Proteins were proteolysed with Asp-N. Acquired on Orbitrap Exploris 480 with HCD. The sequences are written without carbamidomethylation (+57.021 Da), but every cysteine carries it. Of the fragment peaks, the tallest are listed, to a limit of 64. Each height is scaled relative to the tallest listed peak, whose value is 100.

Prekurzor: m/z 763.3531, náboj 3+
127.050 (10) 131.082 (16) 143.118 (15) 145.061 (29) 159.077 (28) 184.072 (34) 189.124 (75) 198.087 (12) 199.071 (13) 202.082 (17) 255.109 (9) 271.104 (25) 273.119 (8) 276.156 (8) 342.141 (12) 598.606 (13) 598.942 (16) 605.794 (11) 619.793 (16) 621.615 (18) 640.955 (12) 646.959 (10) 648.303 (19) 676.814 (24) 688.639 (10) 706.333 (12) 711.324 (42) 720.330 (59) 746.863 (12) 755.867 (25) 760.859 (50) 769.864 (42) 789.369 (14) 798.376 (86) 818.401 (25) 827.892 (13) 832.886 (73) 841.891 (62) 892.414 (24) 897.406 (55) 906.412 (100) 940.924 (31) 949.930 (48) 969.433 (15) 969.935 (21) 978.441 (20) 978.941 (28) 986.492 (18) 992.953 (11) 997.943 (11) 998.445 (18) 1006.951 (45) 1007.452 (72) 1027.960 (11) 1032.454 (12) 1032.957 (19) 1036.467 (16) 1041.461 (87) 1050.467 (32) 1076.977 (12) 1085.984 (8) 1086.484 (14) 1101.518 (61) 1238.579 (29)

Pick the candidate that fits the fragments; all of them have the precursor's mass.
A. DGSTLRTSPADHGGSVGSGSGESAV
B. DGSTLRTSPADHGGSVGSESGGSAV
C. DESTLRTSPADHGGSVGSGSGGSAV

Choose B, DGSTLRTSPADHGGSVGSESGGSAV.

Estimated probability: 0.99
Identified fragments: 131.082: int. SA-CO | 145.061: a2+ | 159.077: int. SA | 184.072: int. GGS-H2O | 189.124: y2+ | 202.082: int. GGS | 273.119: int. GGSA | 276.156: y3+ | 619.793: b12++ | 648.303: b13++ | 676.814: b14++ | 711.324: b15-H2O++ | 720.330: b15++ | 760.859: b16-H2O++ | 769.864: b16++ | 789.369: b17-H2O++ | 798.376: b17++ | 818.401: b8+ | 832.886: b18-H2O++ | 841.891: b18++ | 897.406: b19-H2O++ | 906.412: b19++ | 940.924: b20-H2O++ | 949.930: b20++ | 969.433: b21-H2O++ | 969.935: b21-NH3++ | 978.441: b21++ | 978.941: b21++ iso1 | 986.492: b10+ | 997.943: b22-H2O++ | 998.445: b22-NH3++ | 1006.951: b22++ | 1007.452: b22++ iso1 | 1032.454: y13-H2O+ | 1041.461: b23-H2O++ | 1050.467: y13+ | 1076.977: b24-H2O++ | 1085.984: b24++ | 1086.484: b24++ iso1 | 1101.518: b11+ | 1238.579: b12+